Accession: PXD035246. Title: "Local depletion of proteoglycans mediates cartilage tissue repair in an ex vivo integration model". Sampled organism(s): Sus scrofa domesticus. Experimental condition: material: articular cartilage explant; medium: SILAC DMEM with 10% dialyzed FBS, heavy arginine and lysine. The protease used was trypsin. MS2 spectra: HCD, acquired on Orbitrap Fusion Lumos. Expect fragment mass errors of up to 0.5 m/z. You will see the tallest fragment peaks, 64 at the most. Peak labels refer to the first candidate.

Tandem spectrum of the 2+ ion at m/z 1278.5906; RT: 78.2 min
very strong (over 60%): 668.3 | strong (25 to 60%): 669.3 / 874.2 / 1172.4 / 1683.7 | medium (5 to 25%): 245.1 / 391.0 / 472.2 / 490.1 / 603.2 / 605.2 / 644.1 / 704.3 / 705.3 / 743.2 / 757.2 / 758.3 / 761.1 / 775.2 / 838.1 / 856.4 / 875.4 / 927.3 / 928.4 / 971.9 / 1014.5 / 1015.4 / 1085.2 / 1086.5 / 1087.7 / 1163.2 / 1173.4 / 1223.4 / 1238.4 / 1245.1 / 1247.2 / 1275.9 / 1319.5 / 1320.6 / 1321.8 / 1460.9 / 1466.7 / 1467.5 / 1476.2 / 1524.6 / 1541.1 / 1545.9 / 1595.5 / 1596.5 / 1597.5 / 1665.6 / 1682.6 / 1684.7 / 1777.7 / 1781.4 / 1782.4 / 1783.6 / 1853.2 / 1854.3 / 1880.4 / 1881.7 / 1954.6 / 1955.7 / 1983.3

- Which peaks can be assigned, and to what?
  668.3 is y6 | 669.3 is y6 iso1 | 874.2 is b8 | 1172.4 is y11 | 1466.7 is y13 | 1014.5 is y9 | 1319.5 is y12 | 391.0 is b3 | 1173.4 is y11 iso1 | 775.2 is b7 | 603.2 is b5 | 757.2 is b7-H2O | 490.1 is b4 | 1467.5 is y13 iso1 | 856.4 is b8-H2O | 927.3 is y8 | 875.4 is b8 iso1 | 472.2 is y4 | 704.3 is b6 | 1524.6 is b14-H2O | 758.3 is b7-H2O iso1 | 1665.6 is y15-NH3 | 928.4 is y8 iso1

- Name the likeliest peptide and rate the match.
  DC(cam)DVLTAVSEFFSASC(cam)VPVNNPK (prob. 0.99)

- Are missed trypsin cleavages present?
  The peptide contains none.

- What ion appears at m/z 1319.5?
  You are looking at y12 at m/z 1319.5, which corresponds to the last 12 residues (FSASCVPVNNPK), charge 1+.

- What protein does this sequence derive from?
  Melanotransferrin (MELTF, A0A8D1ED81), residues 503 to 525.